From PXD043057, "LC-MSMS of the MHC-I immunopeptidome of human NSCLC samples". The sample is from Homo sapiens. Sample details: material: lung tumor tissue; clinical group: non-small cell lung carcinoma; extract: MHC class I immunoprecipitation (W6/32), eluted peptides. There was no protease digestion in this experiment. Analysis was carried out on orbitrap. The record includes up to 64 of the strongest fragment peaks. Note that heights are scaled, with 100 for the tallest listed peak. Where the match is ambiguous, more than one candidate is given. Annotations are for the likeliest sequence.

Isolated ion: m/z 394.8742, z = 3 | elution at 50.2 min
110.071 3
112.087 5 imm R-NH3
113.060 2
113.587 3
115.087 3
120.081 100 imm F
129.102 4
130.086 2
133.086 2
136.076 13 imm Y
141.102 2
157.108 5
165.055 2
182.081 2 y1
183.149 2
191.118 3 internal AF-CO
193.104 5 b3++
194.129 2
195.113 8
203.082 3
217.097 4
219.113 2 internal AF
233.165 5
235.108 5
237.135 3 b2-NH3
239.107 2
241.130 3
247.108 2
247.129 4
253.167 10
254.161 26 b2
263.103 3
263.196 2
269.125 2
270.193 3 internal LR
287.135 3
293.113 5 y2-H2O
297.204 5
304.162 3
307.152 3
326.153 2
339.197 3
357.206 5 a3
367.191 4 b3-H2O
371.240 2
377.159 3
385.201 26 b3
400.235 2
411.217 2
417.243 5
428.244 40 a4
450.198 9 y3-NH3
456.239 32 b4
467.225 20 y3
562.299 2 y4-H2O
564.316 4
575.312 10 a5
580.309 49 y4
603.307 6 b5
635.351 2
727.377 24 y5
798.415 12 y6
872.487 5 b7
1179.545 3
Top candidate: RPMAFLREY
Est. probability: 99%
Other candidates: none close
Theoretical neutral mass: 1181.6015 Da
Error: -0.7 ppm
Bond coverage: 7 of 8
From protein: cAMP-dependent protein kinase type I-alpha regulatory subunit (PRKAR1A, P10644)
Taxon: Homo sapiens
Stretches of unproven order: R1-P2